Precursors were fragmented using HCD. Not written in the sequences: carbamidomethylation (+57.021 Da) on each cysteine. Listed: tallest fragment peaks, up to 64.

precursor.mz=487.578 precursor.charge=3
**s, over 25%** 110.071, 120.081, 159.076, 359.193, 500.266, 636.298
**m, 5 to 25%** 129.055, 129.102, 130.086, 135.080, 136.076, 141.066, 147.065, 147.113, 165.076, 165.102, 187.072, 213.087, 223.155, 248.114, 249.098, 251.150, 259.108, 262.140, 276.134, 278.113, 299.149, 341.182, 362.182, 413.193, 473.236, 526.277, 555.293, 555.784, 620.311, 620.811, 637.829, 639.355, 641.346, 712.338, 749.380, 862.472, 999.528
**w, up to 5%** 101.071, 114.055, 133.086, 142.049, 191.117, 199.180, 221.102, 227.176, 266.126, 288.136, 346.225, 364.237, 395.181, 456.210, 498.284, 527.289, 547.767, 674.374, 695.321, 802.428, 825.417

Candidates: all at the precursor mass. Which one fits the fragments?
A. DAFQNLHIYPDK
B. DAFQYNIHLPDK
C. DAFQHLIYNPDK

Candidate C. Series b and y, matched ions: 7 for A, 7 for B and 13 for C.

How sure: confident
What each peak is: 101.07 -> immonium Q; 110.07 -> immonium H; 120.08 -> immonium F; 129.10 -> y1-H2O; 130.09 -> y1-NH3; 136.08 -> immonium Y; 147.11 -> y1; 159.08 -> a2; 187.07 -> b2; 199.18 -> internal LI-CO; 213.09 -> internal PD; 223.16 -> internal HL-CO; 227.18 -> internal LI; 251.15 -> internal HL; 262.14 -> y2; 266.13 -> internal QH; 276.13 -> internal FQ; 278.11 -> internal YN; 341.18 -> y3-H2O; 359.19 -> y3; 364.24 -> internal HLI; 413.19 -> internal FQH; 456.21 -> y4-NH3; 473.24 -> y4; 500.27 -> y8++; 526.28 -> internal FQHL; 555.29 -> y9-H2O++; 555.78 -> y9-NH3++; 636.30 -> y5; 637.83 -> y10++; 712.34 -> b6; 749.38 -> y6; 825.42 -> b7; 862.47 -> y7; 999.53 -> y8